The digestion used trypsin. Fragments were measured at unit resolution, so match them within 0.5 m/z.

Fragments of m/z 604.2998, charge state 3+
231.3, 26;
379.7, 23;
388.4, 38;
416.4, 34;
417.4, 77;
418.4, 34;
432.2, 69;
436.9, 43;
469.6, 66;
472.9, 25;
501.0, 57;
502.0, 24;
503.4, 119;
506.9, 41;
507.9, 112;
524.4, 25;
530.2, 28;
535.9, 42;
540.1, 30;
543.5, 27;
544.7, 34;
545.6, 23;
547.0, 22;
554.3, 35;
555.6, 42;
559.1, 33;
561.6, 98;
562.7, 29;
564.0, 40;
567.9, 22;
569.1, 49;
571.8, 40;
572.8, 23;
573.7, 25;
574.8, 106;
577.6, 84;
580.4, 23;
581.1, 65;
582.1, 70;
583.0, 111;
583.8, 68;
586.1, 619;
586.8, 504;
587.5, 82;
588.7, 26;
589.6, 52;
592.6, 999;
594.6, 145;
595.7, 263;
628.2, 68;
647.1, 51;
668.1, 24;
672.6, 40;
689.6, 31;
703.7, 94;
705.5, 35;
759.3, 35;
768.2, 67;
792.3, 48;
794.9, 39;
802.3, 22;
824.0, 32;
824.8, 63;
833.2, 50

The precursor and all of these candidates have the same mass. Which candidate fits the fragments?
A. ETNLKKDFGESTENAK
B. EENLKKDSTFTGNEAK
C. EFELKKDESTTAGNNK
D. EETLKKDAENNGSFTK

C
Compare the matched b and y ions: 6 for A, 4 for B, 10 for C and 2 for D.

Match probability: 99%
Matched peaks: 432.2 = y4, 503.4 = y5, 561.6 = y15^3, 583.0 = y11^2, 595.7 = b10-18^2 or b10-17^2, 703.7 = y13^2, 705.5 = y7, 792.3 = y8